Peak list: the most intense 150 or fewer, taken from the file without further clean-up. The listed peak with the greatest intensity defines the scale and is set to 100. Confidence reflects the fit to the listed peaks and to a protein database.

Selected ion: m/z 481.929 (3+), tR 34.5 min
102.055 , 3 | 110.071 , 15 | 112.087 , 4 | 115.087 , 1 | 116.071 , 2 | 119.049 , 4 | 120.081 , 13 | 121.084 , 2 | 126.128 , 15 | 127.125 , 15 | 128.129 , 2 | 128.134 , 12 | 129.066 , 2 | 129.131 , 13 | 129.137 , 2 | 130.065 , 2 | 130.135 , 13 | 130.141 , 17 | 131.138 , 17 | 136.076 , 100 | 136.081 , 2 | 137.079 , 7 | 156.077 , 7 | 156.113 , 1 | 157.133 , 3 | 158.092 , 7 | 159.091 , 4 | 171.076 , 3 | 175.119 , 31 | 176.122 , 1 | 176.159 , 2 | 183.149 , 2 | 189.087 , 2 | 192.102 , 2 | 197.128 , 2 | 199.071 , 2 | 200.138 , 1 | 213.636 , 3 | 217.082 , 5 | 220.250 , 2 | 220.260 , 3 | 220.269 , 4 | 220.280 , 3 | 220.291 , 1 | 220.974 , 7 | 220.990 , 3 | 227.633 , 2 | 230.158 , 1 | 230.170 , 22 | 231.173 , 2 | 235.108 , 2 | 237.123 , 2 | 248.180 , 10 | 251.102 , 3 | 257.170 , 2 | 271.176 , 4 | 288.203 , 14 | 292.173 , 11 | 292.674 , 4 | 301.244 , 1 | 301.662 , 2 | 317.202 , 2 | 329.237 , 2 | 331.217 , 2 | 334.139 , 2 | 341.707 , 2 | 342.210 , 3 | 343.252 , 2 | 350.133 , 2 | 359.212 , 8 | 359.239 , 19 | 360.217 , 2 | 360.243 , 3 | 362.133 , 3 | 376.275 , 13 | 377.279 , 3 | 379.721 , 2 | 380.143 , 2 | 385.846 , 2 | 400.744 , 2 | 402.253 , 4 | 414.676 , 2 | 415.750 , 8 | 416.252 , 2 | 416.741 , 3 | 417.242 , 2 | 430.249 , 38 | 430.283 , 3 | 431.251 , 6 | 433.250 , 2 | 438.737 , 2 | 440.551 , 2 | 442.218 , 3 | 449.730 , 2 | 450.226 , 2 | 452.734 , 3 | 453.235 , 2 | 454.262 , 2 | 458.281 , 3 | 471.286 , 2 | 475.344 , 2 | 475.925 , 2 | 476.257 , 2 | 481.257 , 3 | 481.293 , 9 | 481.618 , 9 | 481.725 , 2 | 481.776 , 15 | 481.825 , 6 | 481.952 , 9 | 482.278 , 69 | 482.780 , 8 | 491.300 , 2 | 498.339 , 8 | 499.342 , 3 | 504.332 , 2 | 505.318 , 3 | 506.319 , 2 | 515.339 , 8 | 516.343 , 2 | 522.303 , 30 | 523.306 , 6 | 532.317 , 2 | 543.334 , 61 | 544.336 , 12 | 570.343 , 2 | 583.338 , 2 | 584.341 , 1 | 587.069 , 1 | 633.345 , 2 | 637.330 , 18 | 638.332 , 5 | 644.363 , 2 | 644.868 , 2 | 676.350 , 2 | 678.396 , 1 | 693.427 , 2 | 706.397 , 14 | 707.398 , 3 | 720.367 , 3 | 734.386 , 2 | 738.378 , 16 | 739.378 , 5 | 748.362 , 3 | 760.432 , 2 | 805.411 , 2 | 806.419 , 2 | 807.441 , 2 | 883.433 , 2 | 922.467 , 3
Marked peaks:
mz,ion
175.119,y1
288.203,y2
359.239,y3
522.303,y4
637.330,y5
738.378,y6
359.212,b1
430.249,b2
543.334,b3
706.397,b4
807.441,b5
922.467,b6
158.092,y1-NH3
271.176,y2-NH3
342.210,y3-NH3
720.367,y6-H2O
883.433,y7-H2O
442.218,y7-H2O++
331.217,a1
402.253,a2
515.339,a3
475.925,prec-H2O+++
189.087,int TD-CO
199.071,int TD-H2O
217.082,int TD
235.108,int YA
350.133,int DYA
362.133,int YTD-H2O
380.143,int YTD
102.055,Imm-E
112.087,Imm-R-NH3
136.076,Imm-Y
230.170,cleaved tag
126.128,reporter ion
127.125,reporter ion
128.129,reporter ion
128.134,reporter ion
129.131,reporter ion
129.137,reporter ion
130.135,reporter ion
130.141,reporter ion
131.138,reporter ion
137.079,Imm-Y isotope
176.122,y1 isotope
231.173,cleaved tag isotope
360.217,b1 isotope
360.243,y3 isotope
431.251,b2 isotope
476.257,prec-H2O+++ isotope
516.343,a3 isotope
523.306,y4 isotope
544.336,b3 isotope
638.332,y5 isotope
707.398,b4 isotope
739.378,y6 isotope
Sequence: (tmt)-EALYTDYALR
Certainty: very high, 99%
Mods: a TMT 6/10/11-plex tag on the N-terminus; Chemical formula: C63[13C]4H103N14[15N]O20; Monoisotopic mass: 1442.7608 Da; Intensity explained: 61%; From protein: protein-glutamate O-methyltransferase (DQK91_12875, A0A6P1ZFV8); Taxon: Oceanidesulfovibrio marinus; Residues the ladder does not order: none

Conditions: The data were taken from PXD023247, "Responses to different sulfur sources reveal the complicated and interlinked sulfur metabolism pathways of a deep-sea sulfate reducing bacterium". Sample from Oceanidesulfovibrio marinus. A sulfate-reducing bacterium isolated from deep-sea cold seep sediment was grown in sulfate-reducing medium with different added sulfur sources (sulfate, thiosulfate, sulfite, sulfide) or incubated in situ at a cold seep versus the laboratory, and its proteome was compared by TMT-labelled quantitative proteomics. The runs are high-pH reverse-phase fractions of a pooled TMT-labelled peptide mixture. Experimental condition: run type: fraction series; strain: CS1; material: cells. The sample was digested using trypsin. Run on Q Exactive Plus, fragmented with HCD.